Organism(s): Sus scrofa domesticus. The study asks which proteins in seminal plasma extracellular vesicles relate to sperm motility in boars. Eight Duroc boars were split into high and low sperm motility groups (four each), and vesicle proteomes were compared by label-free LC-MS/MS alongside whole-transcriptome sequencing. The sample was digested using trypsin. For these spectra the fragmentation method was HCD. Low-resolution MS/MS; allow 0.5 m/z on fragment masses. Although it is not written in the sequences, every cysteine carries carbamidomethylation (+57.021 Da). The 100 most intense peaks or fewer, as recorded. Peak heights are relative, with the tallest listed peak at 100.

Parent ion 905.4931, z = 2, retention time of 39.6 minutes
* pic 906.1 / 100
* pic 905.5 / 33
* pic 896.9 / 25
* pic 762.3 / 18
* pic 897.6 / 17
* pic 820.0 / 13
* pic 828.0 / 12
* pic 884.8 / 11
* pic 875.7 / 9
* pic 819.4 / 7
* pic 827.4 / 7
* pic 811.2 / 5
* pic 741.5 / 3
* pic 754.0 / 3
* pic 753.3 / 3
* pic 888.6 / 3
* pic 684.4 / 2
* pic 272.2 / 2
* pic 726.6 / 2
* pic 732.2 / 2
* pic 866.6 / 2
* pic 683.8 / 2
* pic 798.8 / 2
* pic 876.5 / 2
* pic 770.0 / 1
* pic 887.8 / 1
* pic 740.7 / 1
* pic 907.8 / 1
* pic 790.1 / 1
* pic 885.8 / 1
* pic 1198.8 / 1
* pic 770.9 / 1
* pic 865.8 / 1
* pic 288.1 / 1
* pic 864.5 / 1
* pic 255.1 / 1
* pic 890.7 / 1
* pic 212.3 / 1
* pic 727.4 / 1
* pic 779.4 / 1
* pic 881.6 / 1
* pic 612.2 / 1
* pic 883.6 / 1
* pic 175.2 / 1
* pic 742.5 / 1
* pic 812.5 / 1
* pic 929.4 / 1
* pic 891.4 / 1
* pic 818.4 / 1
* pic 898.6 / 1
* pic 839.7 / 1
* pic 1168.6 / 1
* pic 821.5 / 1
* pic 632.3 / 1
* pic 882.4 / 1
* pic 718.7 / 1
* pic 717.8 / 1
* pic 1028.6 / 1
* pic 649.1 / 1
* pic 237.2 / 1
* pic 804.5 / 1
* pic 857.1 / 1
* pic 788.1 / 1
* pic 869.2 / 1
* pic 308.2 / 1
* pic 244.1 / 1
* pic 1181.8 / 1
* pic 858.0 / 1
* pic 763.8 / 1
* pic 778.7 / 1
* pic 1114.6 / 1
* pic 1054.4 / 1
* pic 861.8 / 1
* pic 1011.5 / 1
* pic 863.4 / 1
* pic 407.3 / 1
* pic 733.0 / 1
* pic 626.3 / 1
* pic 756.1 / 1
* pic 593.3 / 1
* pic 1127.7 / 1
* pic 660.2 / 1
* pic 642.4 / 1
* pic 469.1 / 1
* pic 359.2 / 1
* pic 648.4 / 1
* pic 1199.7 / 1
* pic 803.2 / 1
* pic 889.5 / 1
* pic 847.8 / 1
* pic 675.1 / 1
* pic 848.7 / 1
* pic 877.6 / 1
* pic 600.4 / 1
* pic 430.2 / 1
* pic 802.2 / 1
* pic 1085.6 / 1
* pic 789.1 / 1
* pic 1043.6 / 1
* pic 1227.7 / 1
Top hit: GDDAPRAVFPSIVGRPR
Certainty: 0.99
Mods: none; Formula: C79H128N26O23; Theoretical neutral mass: 1808.9646 Da; Mass error: +3.9 ppm; Intensity explained: 19%; Neutral mass: 1808.972 Da
Marked peaks: y1 (175.2), y2 (272.2), y8 (881.6), y11 (1198.8), y13++ (726.6), y14++ (762.3), y15++ (819.4), b3 (288.1), b6 (612.2), b9 (929.4), y2-NH3 (255.1), y8-NH3 (864.5), precursor-H2O++ (896.9), y11 13C (1199.7)